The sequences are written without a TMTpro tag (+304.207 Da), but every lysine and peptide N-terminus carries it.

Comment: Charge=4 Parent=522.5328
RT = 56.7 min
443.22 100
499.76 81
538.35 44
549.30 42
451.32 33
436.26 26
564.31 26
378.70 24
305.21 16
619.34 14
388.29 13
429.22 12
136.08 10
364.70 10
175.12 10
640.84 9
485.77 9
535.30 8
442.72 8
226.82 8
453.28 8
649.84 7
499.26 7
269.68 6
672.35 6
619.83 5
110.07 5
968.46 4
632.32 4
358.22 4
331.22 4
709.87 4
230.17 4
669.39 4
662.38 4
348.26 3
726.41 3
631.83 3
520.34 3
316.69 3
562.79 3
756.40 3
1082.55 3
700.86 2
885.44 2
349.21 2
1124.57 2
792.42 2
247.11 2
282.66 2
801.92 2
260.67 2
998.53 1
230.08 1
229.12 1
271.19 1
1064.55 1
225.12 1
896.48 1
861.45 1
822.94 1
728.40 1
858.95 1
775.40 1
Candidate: DAAGHELVYTGMSK
Assignment confidence: high
Competing matches: none
Modifications: only the fixed ones; Molecular formula: C79[13C]14H149N19[15N]4O28S; Share of listed intensity explained: 64%; Bond coverage: 9 of 13; Order not fixed by the main ion series: D1-G4, Y9-T10
Assigned peaks:
443.22 100 (b6++)
499.76 81 (b7++)
538.35 44 (y2)
549.30 42 (b8++)
451.32 33 (y1)
436.26 26 (?)
564.31 26 (?)
378.70 24 (b5++)
305.21 16 (intact tag)
619.34 14 (b4)
388.29 13 (?)
429.22 12 (?)
136.08 10 (imm Y)
364.70 10 (?)
175.12 10 (?)
640.84 9 (?)
485.77 9 (?)
535.30 8 (?)
442.72 8 (?)
226.82 8 (?)
453.28 8 (?)
649.84 7 (?)
499.26 7 (?)
269.68 6 (y2++)
672.35 6 (b10-H2O++)
619.83 5 (?)
110.07 5 (imm H)
968.46 4 (?)
632.32 4 (?)
358.22 4 (?)
331.22 4 (?)
709.87 4 (b11++)
230.17 4 (?)
669.39 4 (y3)
662.38 4 (?)
348.26 3 (?)
726.41 3 (y4)
631.83 3 (?)
520.34 3 (y2-H2O)
316.69 3 (?)
562.79 3 (?)
756.40 3 (b5)
1082.55 3 (?)
700.86 2 (b11-H2O++)
885.44 2 (b6)
349.21 2 (?)
1124.57 2 (?)
792.42 2 (?)
247.11 2 (?)
282.66 2 (?)
801.92 2 (?)
260.67 2 (y2-H2O++)
998.53 1 (b7)
230.08 1 (?)
229.12 1 (?)
271.19 1 (?)
1064.55 1 (?)
225.12 1 (?)
896.48 1 (?)
861.45 1 (?)
822.94 1 (?)
728.40 1 (a5)
858.95 1 (?)
775.40 1 (?)

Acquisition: Proteins were digested with trypsin. Instrument | Orbitrap Fusion Lumos.